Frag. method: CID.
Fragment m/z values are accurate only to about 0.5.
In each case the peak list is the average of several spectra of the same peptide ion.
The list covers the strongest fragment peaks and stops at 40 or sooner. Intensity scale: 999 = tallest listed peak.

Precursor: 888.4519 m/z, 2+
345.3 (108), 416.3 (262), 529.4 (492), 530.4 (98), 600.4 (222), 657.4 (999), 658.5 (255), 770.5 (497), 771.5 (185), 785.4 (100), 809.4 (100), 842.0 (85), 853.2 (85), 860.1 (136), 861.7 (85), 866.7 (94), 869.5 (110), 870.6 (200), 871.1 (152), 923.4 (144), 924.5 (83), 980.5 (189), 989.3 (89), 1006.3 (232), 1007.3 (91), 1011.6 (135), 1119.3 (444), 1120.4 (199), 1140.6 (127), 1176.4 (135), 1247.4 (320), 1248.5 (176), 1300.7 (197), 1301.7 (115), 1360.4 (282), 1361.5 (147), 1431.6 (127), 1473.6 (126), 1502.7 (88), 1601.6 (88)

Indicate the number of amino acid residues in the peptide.
Residue count: 15.

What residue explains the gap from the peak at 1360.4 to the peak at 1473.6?
Gap of 113.2 observed, consistent with residue mass 113.1 for leucine or isoleucine (L/I).

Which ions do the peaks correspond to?
y3 at 416.3, y4 at 529.4, y5 at 600.4, y6 at 657.4, y7 at 770.5, y9 at 1011.6, y10 at 1140.6, y11 at 1300.7, y12 at 1431.6, y13 at 1502.7, b3 at 345.3, b8 at 1006.3, b9 at 1119.3, b10 at 1176.4, b11 at 1247.4, b12 at 1360.4, b13 at 1473.6, b14 at 1601.6, b8-NH3 at 989.3, y4 13C at 530.4, y6 13C at 658.5, y7 13C at 771.5, b8 13C at 1007.3, b9 13C at 1120.4, b11 13C at 1248.5, y11 13C at 1301.7, b12 13C at 1361.5

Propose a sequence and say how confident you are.
C[+57.0215]LAMC[+57.0215]EQILGALLQR
ID confidence: 99%

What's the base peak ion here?
That's y6 at m/z 657.4, in other words the last 6 residues (GALLQR), charge 1+.

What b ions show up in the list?
b3, b8, b9, b10, b11, b12, b13 and b14.